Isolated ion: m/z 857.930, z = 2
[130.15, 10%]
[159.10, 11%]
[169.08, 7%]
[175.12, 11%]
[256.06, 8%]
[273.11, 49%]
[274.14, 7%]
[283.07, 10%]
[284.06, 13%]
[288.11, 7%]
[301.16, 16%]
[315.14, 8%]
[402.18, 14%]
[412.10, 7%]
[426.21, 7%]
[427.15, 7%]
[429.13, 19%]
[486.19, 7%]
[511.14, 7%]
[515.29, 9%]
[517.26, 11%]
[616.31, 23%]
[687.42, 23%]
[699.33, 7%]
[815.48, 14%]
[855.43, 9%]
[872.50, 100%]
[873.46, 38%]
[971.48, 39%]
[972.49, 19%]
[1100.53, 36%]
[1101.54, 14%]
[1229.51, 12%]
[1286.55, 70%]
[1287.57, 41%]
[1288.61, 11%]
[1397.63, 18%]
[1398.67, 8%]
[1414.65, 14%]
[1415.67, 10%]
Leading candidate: NWQGEEVGQATLNLR 0.99
Elemental formula: C73H115N23O25
Calculated monoisotopic mass: 1713.8434 Da
Ion assignments:
- immonium W, 159.10
- y1, 175.12
- a2, 273.11
- b2-H2O, 283.07
- b2-NH3, 284.06
- y2, 288.11
- b2, 301.16
- y3, 402.18
- b3-NH3, 412.10
- b3, 429.13
- b4, 486.19
- y4, 515.29
- y5, 616.31
- y6, 687.42
- y7, 815.48
- y8-NH3, 855.43
- y8, 872.50
- y8 iso1, 873.46
- y9, 971.48
- y9 iso1, 972.49
- y10, 1100.53
- y10 iso1, 1101.54
- y11, 1229.51
- y12, 1286.55
- y12 iso1, 1287.57
- y13-NH3, 1397.63
- y13-NH3 iso1, 1398.67
- y13, 1414.65
- y13 iso1, 1415.67

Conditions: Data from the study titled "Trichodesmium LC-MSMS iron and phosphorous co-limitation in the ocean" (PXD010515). The origin of the sample is Trichodesmium erythraeum IMS101. Recorded for this sample: strain: IMS101. Proteins were digested with trypsin. Acquisition was done on Orbitrap Fusion. Fragments were measured at unit resolution, so match them within 0.5 m/z.